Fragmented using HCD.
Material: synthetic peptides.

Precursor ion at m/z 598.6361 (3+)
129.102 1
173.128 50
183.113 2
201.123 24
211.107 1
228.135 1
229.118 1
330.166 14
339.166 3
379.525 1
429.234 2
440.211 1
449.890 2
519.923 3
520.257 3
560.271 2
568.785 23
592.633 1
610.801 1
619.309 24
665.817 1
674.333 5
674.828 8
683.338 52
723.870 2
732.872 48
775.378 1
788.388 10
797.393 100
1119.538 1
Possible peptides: {"SIEVQTPGVYRC[Carbamidomethyl]QTR": "good"}
Monoisotopic mass: 1792.8890 Da
Precursor error: -1.4 ppm
Neutral mass: 1792.886 Da
Identified fragments: 173.13 a2, 183.11 b2-H2O, 201.12 b2, 211.11 internal-EV-H2O, 228.14 internal-VQ, 229.12 internal-EV, 330.17 b3, 429.23 b4, 520.26 y8^2+, 560.27 y9-NH3^2+, 568.79 y9^2+, 592.63 prec-H2O^3+, 610.80 y10-NH3^2+, 619.31 y10^2+, 674.33 y11-H2O^2+, 674.83 y11-NH3^2+, 683.34 y11^2+, 723.87 y12-H2O^2+, 732.87 y12^2+, 788.39 y13-H2O^2+, 797.39 y13^2+, 1119.54 y9-NH3